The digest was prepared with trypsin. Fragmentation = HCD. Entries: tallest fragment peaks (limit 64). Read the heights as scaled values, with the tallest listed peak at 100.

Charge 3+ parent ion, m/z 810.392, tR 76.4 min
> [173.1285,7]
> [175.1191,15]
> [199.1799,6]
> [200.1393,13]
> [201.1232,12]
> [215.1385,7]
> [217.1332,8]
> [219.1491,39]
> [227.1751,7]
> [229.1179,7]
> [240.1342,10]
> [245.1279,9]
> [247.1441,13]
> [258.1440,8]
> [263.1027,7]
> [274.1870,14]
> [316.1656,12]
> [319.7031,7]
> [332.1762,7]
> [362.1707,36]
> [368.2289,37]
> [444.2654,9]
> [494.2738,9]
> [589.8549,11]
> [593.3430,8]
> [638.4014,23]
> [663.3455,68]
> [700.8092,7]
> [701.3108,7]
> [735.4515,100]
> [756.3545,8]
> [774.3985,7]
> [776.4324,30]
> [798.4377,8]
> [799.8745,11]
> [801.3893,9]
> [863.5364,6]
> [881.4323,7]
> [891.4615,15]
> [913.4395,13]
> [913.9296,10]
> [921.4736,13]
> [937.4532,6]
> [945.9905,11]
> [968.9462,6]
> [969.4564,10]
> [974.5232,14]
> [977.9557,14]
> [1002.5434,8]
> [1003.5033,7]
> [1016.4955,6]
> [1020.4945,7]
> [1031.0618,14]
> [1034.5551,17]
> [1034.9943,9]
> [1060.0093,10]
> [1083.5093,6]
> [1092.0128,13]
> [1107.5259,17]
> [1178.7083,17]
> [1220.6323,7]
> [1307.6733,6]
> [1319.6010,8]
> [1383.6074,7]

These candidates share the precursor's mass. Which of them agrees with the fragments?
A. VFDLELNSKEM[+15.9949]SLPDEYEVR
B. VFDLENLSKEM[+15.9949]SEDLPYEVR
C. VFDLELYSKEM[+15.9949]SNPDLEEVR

The answer is VFDLENLSKEM[+15.9949]SEDLPYEVR, option B. Looking at matched b and y ions, we get 12 for A, 16 for B and 7 for C.

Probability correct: 99%
Assigned peaks: {"175.1191": "y1", "274.1870": "y2", "663.3455": "y5", "332.1762": "y5^2", "776.4324": "y6", "891.4615": "y7", "1020.4945": "y8", "1107.5259": "y9", "1383.6074": "y11", "756.3545": "y12^2", "799.8745": "y13^2", "913.4395": "y15^2", "977.9557": "y16^2", "1092.0128": "y18^2", "247.1441": "b2", "362.1707": "b3", "881.4323": "y15-64^2", "968.9462": "y16-18^2", "1060.0093": "y18-64^2", "701.3108": "b6-17", "219.1491": "a2", "173.1285": "int. LS-28", "201.1232": "int. LS", "229.1179": "int. DL", "240.1342": "int. KE-18", "258.1440": "int. KE", "263.1027": "int. FD", "969.4564": "y16-18^2 M+1"}